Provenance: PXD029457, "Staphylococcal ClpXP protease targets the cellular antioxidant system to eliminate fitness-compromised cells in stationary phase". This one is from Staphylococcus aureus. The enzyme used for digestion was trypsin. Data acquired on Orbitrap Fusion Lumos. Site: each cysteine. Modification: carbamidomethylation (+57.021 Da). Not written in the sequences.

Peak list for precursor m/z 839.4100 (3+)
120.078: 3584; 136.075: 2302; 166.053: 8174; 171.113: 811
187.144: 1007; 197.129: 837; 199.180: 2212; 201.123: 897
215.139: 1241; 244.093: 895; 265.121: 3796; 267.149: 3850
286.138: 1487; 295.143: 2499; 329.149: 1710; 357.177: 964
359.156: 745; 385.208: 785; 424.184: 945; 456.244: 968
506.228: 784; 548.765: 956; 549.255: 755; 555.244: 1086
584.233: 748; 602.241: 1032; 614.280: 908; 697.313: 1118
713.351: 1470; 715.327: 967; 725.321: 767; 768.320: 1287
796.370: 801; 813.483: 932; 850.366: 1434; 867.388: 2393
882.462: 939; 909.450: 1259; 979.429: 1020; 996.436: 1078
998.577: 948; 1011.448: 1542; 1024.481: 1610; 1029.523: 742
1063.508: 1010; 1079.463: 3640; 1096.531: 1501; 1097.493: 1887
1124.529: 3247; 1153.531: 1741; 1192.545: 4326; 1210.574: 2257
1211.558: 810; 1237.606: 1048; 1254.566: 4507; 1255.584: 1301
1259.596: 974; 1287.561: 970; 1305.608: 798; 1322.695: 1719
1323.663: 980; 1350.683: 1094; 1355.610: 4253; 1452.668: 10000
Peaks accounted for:
166.053 → y1
265.121 → y2
979.429 → y10
295.143 → b2
424.184 → b3
768.320 → b6
867.388 → b7
996.436 → b8
1097.493 → b9
1210.574 → b10
1323.663 → b11
201.123 → y2-CH4SO
850.366 → b7-NH3
1079.463 → b9-H2O
1192.545 → b10-H2O
267.149 → a2
244.093 → int. AGD
286.138 → int. GDL
357.177 → int. AGDL
359.156 → int. TGAE
385.208 → int. GDLV
120.078 → F immonium
Candidates, best first:
1. FFETENVETLLTLTGAEAGDLVM[+15.9949]	99%
PTMs: oxidation on M23
Elemental formula: C111H174N24O40S
Mass error: +1.7 ppm
Share of listed intensity explained: 43%
Bonds covered: 11 of 22
Source protein: Aspartate--tRNA ligase (aspS, P67014)
Location: 373-395
Taxon: Staphylococcus aureus
Residues the ladder does not order: T4-N6, T12-L13, T14-L21